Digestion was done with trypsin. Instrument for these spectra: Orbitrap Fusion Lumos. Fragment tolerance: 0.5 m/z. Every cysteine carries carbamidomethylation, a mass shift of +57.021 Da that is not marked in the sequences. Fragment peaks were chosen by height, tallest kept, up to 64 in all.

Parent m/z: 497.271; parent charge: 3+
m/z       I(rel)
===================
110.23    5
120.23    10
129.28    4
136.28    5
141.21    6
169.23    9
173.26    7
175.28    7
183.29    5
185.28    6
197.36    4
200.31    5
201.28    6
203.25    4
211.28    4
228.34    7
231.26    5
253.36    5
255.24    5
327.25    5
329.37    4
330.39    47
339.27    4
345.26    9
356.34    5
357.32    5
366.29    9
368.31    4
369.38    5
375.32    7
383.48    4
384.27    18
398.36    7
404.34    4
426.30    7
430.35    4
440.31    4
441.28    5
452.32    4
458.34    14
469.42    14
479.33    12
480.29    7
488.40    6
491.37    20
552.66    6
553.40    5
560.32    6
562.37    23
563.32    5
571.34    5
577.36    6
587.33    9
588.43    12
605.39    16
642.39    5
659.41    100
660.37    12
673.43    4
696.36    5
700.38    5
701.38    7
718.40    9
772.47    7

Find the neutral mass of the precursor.
The neutral mass is 1488.791 Da, from (m/z − 1.00728) × 3.

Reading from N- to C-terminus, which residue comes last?
The residue is arginine (R).

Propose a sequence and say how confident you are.
1) TENLFILPASQTR, probability 0.99

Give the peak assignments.
- y(6), 659.41
- y(6)²⁺, 330.39
- y(5), 562.37
- y(4), 491.37
- b(5), 605.39
- b(4), 458.34
- y(6)+i, 660.37
- b(5)-NH3, 588.43
- F immonium, 120.23
- b(3), 345.26
- b(6), 718.40
- b(5)-H2O, 587.33
- y(7), 772.47
- y(1), 175.28
- b(4)-NH3, 441.28
- y(5)+i, 563.32
- b(2), 231.26
- b(3)-H2O, 327.25
- b(4)-H2O, 440.31
- y(3), 404.34